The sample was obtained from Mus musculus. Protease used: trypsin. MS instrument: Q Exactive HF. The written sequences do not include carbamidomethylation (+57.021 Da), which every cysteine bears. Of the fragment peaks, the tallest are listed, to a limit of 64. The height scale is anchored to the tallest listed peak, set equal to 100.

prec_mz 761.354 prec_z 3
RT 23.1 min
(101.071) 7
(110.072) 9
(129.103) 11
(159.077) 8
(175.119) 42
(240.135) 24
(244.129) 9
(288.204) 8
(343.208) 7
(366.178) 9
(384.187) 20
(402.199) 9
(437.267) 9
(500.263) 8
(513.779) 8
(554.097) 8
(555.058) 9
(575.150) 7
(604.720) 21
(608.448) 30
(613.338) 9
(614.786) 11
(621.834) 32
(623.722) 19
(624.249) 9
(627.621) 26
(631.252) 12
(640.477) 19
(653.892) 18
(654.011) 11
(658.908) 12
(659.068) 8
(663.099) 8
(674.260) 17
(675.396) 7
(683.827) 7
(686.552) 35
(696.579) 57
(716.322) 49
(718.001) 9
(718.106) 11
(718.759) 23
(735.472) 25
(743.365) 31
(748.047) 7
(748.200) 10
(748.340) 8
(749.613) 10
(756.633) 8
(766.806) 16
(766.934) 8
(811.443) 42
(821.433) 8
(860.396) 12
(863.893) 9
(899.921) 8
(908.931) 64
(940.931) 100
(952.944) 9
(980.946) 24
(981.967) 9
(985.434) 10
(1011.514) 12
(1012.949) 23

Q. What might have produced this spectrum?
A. ASVGSPGGSSEAHM(+15.99)AEPTLSTHR
Confidence: confident, 99%

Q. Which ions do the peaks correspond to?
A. 175.119 y1, 500.263 y4, 613.338 y5, 811.443 y7, 1011.514 y9, 683.827 y12^2+, 748.340 y13^2+, 863.893 y16^2+, 940.931 y18^2+, 1012.949 y20^2+, 159.077 b2, 402.199 b5, 908.931 y18-CH4SO^2+, 240.135 b3-H2O, 384.187 b5-H2O, 244.129 SVG internal, 110.072 Imm-H

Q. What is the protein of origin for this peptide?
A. Signal-induced proliferation-associated 1-like protein 3 (Sipa1l3, G3X9J0), residues 440 to 462.